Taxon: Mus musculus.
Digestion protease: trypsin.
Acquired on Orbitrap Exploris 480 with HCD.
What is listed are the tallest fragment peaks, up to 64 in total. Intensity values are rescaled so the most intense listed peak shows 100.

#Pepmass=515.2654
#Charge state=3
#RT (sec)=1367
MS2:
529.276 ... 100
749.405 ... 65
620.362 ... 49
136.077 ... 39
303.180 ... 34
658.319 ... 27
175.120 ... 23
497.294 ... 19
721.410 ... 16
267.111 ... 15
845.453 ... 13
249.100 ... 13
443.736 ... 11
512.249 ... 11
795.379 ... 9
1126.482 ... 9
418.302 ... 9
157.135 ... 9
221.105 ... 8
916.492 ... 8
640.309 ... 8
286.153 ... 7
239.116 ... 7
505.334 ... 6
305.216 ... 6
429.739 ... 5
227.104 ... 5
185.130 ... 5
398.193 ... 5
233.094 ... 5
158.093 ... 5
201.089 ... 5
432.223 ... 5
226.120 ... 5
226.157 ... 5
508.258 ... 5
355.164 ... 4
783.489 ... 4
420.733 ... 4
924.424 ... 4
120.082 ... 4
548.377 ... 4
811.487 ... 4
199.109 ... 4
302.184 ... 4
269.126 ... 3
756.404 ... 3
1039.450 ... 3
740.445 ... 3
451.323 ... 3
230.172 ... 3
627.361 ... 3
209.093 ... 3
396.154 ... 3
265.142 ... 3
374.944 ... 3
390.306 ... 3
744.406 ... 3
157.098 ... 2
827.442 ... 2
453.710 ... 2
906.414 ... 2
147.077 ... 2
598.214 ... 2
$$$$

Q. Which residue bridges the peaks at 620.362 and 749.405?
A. The gap is 129.043, which matches glutamate (E), residue mass 129.043.

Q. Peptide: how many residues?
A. 10 residues.

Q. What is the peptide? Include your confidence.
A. (tmtpro)-LSDEHEPEQR
Conf.: 0.99
Not ruled out: none

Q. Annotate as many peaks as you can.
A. 529.276 y4, 749.405 b4, 620.362 b3, 303.180 y2, 658.319 y5, 175.120 y1, 721.410 a4, 267.111 EH internal, 249.100 EH-H2O internal, 443.736 b5++, 512.249 y4-NH3, 795.379 y6, 1126.482 y9, 418.302 b1, 640.309 y5-H2O, 286.153 y2-NH3, 239.116 EH-CO internal, 505.334 b2, 305.216 tag ion, 227.104 EP internal, 398.193 y6++, 158.093 y1-NH3, 432.223 y3, 508.258 b6++, 355.164 PEQ internal, 924.424 y7, 199.109 EP-CO internal, 1039.450 y8, 209.093 EP-H2O internal, 396.154 EHE internal, 265.142 y4++, 390.306 a1, 453.710 y7-H2O++, 906.414 y7-H2O